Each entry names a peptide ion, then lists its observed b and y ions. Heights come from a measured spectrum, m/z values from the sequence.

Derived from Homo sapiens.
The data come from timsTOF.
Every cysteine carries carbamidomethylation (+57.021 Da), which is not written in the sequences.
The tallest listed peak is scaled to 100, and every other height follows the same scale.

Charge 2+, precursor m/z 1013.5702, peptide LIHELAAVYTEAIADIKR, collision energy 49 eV
peak 303.214 / 45 "y2"
peak 416.298 / 100 "y3"
peak 493.277 / 57 "b4"
peak 606.361 / 44 "b5"
peak 677.398 / 30 "b6"
peak 748.435 / 58 "b7"
peak 786.483 / 72 "y7"
peak 847.504 / 30 "b8"
peak 1010.567 / 49 "b9"
peak 1016.573 / 59 "y9"
peak 1111.615 / 32 "b10"
peak 1179.637 / 51 "y10"
peak 1278.705 / 74 "y11"
peak 1349.742 / 20 "y12"
peak 1420.779 / 30 "y13"

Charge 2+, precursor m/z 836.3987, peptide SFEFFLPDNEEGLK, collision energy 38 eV
peak 235.108 / 63 "b2"
peak 364.150 / 47 "b3"
peak 511.219 / 41 "b4"
peak 658.287 / 14 "b5"
peak 771.371 / 17 "b6"
peak 901.426 / 100 "y8"
peak 983.451 / 23 "b8"
peak 1014.510 / 44 "y9"
peak 1161.579 / 22 "y10"
peak 1308.647 / 28 "y11"

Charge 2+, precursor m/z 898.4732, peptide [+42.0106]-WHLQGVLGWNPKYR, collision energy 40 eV
peak 338.182 / 91 "y2"
peak 607.299 / 100 "b4"
peak 863.452 / 93 "y6"
peak 920.474 / 92 "y7"
peak 1233.616 / 81 "b10"

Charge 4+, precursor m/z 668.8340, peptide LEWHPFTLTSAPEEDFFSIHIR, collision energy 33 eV
peak 243.134 / 28 "b2"
peak 269.677 / 63 "y4^2"
peak 288.203 / 23 "y2"
peak 332.166 / 29 "b5^2"
peak 425.262 / 93 "y3"
peak 456.224 / 23 "b7^2"
peak 460.261 / 35 "y7^2"
peak 512.766 / 32 "b8^2"
peak 517.775 / 32 "y8^2"
peak 538.346 / 33 "y4"
peak 563.290 / 29 "b9^2"
peak 566.272 / 22 "b4"
peak 582.296 / 41 "y9^2"
peak 606.806 / 27 "b10^2"
peak 625.378 / 70 "y5"
peak 646.817 / 24 "y10^2"
peak 663.325 / 22 "b5"
peak 695.344 / 100 "y11^2"
peak 730.862 / 49 "y12^2"
peak 772.446 / 69 "y6"
peak 774.378 / 36 "y13^2"
peak 810.393 / 18 "b6"
peak 824.902 / 23 "y14^2"
peak 881.444 / 17 "y15^2"
peak 911.441 / 15 "b7"
peak 919.515 / 43 "y7"
peak 1024.525 / 21 "b8"
peak 1034.542 / 34 "y8"
peak 1054.028 / 46 "y18^2"
peak 1125.573 / 17 "b9"
peak 1163.584 / 47 "y9"
peak 1212.605 / 14 "b10"
peak 1283.642 / 10 "b11"
peak 1292.627 / 27 "y10"
peak 1389.680 / 31 "y11"

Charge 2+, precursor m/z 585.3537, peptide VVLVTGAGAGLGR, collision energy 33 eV
peak 199.144 / 11 "b2"
peak 232.140 / 4 "y2"
peak 312.228 / 29 "b3"
peak 345.224 / 6 "y3"
peak 402.246 / 6 "y4"
peak 411.297 / 11 "b4"
peak 473.283 / 8 "y5"
peak 512.344 / 8 "b5"
peak 530.305 / 23 "y6"
peak 569.366 / 7 "b6"
peak 601.342 / 13 "y7"
peak 640.403 / 3 "b7"
peak 658.363 / 68 "y8"
peak 697.424 / 3 "b8"
peak 759.411 / 100 "y9"
peak 768.461 / 5 "b9"
peak 858.479 / 60 "y10"
peak 971.563 / 19 "y11"
peak 1070.632 / 2 "y12"

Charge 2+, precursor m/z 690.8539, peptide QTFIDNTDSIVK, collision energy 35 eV
peak 230.114 / 100 "b2"
peak 377.182 / 54 "b3"
peak 446.297 / 52 "y4"
peak 490.266 / 46 "b4"
peak 561.324 / 46 "y5"
peak 605.293 / 31 "b5"
peak 662.372 / 69 "y6"
peak 719.336 / 76 "b6"
peak 776.415 / 80 "y7"
peak 891.442 / 80 "y8"
peak 935.411 / 29 "b8"
peak 1004.526 / 29 "y9"
peak 1135.527 / 37 "b10"
peak 1151.594 / 31 "y10"